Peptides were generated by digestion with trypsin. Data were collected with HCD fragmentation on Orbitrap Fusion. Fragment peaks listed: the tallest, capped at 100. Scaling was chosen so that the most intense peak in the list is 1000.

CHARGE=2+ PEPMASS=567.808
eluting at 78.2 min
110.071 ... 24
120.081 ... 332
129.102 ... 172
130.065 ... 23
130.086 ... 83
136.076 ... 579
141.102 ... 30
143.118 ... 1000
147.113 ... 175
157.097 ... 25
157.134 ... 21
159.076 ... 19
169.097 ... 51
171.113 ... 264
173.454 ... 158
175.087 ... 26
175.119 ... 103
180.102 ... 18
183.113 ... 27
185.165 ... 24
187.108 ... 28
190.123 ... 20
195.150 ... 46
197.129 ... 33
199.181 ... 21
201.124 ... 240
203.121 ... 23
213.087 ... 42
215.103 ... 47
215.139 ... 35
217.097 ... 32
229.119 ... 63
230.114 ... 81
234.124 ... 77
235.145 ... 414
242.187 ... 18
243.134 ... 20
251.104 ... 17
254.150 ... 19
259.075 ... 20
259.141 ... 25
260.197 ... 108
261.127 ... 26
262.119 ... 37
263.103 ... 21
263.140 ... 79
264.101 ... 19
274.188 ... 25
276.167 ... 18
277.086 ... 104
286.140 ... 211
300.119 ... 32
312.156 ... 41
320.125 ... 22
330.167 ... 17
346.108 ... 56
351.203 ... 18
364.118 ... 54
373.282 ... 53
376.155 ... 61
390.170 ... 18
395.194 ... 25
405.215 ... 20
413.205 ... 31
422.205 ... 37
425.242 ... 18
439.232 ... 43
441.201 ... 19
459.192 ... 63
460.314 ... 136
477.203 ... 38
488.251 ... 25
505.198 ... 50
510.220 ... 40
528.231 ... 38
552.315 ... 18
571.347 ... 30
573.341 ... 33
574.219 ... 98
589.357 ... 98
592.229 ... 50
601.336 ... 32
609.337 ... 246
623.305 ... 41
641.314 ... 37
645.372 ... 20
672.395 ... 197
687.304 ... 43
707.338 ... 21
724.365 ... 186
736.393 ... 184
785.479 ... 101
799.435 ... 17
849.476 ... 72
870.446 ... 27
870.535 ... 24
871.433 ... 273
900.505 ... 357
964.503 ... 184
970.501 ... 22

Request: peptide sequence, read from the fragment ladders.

Precursor m/z = 567.808, charge = 2+, neutral mass = 1133.601 Da.

We read the y series from the C-terminus, starting from water plus a proton (19.018):
y1 147.113: +128.095 = K
y2 260.197: +113.084 = L/I
y3 373.282: +113.085 = L/I
y4 460.314: +87.032 = S
y5 589.357: +129.043 = E
y6 736.393: +147.036 = M(+15.99)
y7 849.476: +113.083 = L/I
y8 964.503: +115.027 = D
Between the last y ion and the whole peptide (MH+): 170.11 = a mass that would fit A + V, or G + L/I

b ladder, starting at 1.007 for a proton, read from the N-terminus:
b2 171.113: +170.106 = a mass that would fit A + V, or G + L/I
b3 286.140: +115.027 = D

That gives [170.106]DLM(ox)ESLLK; these steps do not settle the rest. Each L may be isoleucine.

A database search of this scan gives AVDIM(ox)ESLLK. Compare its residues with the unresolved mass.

Gap 170.106 -> AV (170.106)
Total: 1133.600 Da calculated, 1133.601 Da from the precursor.

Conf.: near certain, 99%
Explained peaks: 147.11 (y1+); 260.20 (y2+); 373.28 (y3+); 460.31 (y4+); 589.36 (y5+); 736.39 (y6+); 849.48 (y7+); 425.24 (y7++); 964.50 (y8+); 171.11 (b2+); 286.14 (b3+); 129.10 (y1-H2O+); 130.09 (y1-NH3+); 242.19 (y2-H2O+); 571.35 (y5-H2O+); 672.40 (y6-CH4SO+); 785.48 (y7-CH4SO+); 900.51 (y8-CH4SO+); 970.50 (b9-H2O+); 143.12 (a2+); 312.16 (internal ESL-H2O); 330.17 (internal ESL); 346.11 (internal M(ox)ES-H2O); 364.12 (internal M(ox)ES); 376.16 (internal DIM(ox)); 390.17 (internal IM(ox)E); 477.20 (internal IM(ox)ES); 505.20 (internal DIM(ox)E)